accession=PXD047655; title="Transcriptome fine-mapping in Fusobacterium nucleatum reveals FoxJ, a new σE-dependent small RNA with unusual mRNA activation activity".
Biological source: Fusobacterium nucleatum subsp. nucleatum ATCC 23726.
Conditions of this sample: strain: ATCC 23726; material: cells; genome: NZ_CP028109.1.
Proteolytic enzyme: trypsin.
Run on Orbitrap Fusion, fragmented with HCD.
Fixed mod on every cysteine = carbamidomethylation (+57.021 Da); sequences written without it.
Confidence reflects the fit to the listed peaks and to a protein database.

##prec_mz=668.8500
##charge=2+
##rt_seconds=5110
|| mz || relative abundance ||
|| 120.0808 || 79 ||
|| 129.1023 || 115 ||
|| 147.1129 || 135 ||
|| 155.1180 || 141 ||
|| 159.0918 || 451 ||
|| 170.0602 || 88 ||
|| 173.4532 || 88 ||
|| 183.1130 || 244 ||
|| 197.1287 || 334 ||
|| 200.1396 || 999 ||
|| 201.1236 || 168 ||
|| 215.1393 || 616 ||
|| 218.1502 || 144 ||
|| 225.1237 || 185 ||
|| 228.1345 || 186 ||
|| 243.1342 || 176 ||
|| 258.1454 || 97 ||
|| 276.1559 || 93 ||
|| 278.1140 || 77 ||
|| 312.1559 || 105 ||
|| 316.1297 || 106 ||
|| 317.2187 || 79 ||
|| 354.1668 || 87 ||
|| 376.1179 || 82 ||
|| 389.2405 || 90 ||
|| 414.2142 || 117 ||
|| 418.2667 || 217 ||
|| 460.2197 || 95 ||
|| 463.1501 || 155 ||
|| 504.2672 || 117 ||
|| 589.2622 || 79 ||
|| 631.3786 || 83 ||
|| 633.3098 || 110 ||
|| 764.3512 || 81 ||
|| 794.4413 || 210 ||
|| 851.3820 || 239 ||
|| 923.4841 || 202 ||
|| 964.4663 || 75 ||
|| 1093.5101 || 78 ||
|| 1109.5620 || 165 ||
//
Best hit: NLWEYNVTVAK (prob. 0.99)
PTMs: none
Elemental formula: C62H93N15O18
Share of listed intensity explained: 49%
Bonds covered: 8 of 10
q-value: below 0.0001
Species: Fusobacterium nucleatum
Order not shown by the fragments: N1-L2, N6-V7
Annotated peaks: 147.1129 -> y1; 218.1502 -> y2; 317.2187 -> y3; 418.2667 -> y4; 631.3786 -> y6; 794.4413 -> y7; 923.4841 -> y8; 1109.5620 -> y9; 228.1345 -> b2; 414.2142 -> b3; 129.1023 -> y1-H2O; 201.1236 -> y2-NH3; 200.1396 -> a2; 278.1140 -> YN internal; 316.1297 -> WE internal; 159.0918 -> imm. W